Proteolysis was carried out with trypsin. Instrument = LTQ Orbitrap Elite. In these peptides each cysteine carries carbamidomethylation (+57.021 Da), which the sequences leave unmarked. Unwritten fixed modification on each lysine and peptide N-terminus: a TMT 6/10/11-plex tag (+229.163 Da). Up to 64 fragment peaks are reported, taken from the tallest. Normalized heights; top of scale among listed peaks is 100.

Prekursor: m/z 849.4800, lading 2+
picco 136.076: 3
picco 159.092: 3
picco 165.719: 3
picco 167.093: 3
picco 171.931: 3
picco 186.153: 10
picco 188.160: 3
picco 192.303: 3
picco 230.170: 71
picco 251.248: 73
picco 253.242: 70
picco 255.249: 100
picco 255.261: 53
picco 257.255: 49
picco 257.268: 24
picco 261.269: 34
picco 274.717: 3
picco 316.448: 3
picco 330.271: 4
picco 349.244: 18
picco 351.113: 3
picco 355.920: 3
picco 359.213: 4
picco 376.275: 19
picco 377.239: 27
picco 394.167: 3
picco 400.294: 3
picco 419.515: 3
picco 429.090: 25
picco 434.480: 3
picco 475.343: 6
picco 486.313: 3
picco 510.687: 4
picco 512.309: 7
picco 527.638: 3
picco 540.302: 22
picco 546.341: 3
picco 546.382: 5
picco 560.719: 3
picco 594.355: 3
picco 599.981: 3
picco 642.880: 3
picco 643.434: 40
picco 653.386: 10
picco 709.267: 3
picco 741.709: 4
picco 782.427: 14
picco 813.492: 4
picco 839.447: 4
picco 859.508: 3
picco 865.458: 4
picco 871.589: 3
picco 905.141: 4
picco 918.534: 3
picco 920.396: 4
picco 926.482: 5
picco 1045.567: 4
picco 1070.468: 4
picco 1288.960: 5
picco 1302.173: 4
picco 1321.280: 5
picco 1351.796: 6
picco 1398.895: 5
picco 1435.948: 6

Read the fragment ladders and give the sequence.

The uncharged mass of the precursor at m/z 849.4800 (2+) is 1696.945 Da.

y ions in order from the C-terminus, measured from water plus a proton (19.018):
y1 376.275: +357.257 = K(+229.16)
y3 546.382: +170.107 = a gap consistent with A + V, or G + L/I
y4 643.434: +97.052 = P
y6 859.508: +216.074 = a gap consistent with D + T, or E + S
y8 1045.567: +186.059 = a gap consistent with A + D, or E + G
Beyond the last y ion, up to the whole peptide (MH+): 652.39 = a stretch of undetermined residues

b series, read from the N-terminus, beginning at a proton (1.007):
b1 377.239: +376.232 = F with the terminal +229.16
b2 540.302: +163.063 = Y
b3 653.386: +113.084 = L/I
b4 782.427: +129.041 = E
b5 839.447: +57.020 = G
b6 926.482: +87.035 = S

Joining the ladders at b 926.482 and y 643.434: 129.04 = E

What the steps support is FYLEGSEP<170.107>K; they leave the rest open. Any L could be I.

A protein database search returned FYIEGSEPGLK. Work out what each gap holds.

Gap 170.107 -> GL (170.106)
Total: 1696.944 Da calculated, 1696.945 Da from the precursor.

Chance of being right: 0.99
Fragment assignments:
mz,ion
230.170,whole tag
643.434,y(4)
377.239,b(1)
540.302,b(2)
376.275,y(1)
349.244,a(1)
782.427,b(4)
653.386,b(3)
512.309,a(2)
926.482,b(6)
546.382,y(3)
1045.567,y(8)
839.447,b(5)
859.508,y(6)
136.076,Y immonium